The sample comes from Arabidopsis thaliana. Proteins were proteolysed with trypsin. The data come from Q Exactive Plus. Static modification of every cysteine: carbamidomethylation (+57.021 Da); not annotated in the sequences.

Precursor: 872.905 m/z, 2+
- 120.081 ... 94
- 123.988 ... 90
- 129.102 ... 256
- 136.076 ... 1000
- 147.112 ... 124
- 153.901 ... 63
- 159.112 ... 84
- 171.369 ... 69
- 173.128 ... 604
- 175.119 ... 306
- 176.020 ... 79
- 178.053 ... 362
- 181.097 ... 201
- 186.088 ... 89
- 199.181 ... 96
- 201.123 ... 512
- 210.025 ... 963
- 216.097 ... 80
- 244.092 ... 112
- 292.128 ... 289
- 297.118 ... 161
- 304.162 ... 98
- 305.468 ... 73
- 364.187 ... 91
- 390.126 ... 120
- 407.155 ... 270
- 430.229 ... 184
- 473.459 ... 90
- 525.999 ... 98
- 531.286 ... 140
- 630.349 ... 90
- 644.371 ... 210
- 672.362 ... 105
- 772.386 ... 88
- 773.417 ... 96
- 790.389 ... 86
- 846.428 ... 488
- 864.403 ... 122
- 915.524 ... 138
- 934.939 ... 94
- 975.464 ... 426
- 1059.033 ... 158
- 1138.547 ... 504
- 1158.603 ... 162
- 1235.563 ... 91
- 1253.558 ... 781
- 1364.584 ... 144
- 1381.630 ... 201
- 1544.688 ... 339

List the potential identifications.
TVYQDYESDINIER
Chance of being right: 99%

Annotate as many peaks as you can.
[(136.076, "Y immonium"), (1253.558, "y10+"), (173.128, "a2+"), (201.123, "b2+"), (1138.547, "y9+"), (846.428, "y7+"), (975.464, "y8+"), (1544.688, "y12+"), (175.119, "y1+"), (292.128, "internal-YQ"), (407.155, "internal-YQD"), (644.371, "y5+"), (1381.630, "y11+"), (1364.584, "y11-NH3+"), (531.286, "y4+"), (864.403, "p-NH3++"), (244.092, "internal-QD"), (304.162, "y2+"), (1235.563, "y10-H2O+"), (364.187, "b3+"), (216.097, "internal-QD-CO")]

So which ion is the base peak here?
The identity of the m/z 136.076 peak is Y immonium: the immonium ion of tyrosine.